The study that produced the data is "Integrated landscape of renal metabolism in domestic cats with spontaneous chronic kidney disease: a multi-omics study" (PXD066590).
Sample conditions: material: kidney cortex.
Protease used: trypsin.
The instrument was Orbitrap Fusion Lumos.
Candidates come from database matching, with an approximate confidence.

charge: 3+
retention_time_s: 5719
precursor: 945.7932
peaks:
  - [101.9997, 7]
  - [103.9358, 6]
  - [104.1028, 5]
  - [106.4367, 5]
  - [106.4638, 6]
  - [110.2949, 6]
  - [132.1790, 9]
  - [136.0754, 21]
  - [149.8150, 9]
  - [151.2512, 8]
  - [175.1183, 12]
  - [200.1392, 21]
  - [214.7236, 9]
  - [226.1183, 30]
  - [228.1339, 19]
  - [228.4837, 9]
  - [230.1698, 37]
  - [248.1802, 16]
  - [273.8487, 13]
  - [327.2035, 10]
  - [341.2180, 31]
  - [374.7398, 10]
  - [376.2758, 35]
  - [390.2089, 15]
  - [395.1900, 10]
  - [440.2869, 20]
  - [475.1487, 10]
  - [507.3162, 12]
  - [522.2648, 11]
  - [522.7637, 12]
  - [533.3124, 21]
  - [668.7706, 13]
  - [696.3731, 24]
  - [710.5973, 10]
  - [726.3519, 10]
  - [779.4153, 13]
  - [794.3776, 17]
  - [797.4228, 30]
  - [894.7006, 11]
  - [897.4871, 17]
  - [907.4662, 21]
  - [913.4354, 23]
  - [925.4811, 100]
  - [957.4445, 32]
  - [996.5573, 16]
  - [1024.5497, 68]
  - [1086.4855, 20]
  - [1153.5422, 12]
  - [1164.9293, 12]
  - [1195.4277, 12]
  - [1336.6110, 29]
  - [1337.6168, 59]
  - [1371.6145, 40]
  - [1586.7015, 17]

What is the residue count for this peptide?
23 residues.

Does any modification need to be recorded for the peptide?
Yes. The peptide carries the following: a TMT 6/10/11-plex tag on the N-terminus.

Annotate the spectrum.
{"y1": 175.1183, "y7": 794.3776, "y8": 957.4445, "y9": 1086.4855, "y12": 1371.6145, "y14": 1586.7015, "b3": 533.3124, "b4": 696.3731, "b5": 797.4228, "b6": 925.4811, "b7": 1024.5497, "b5-H2O": 779.4153, "b6-H2O": 907.4662, "a6": 897.4871, "a7": 996.5573, "QV-CO internal": 200.1392, "PQ internal": 226.1183, "QV internal": 228.1339, "Y immonium": 136.0754, "intact tag": 230.1698}

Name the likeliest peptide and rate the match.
{"(tmt)-TTTYTQVPQSQGDLEYQMSTTAR": 0.99}

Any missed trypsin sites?
No.

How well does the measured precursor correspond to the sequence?
Error -0.6 ppm vs. calculated m/z 945.7938.

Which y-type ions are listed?
y1, y7, y8, y9, y12 and y14.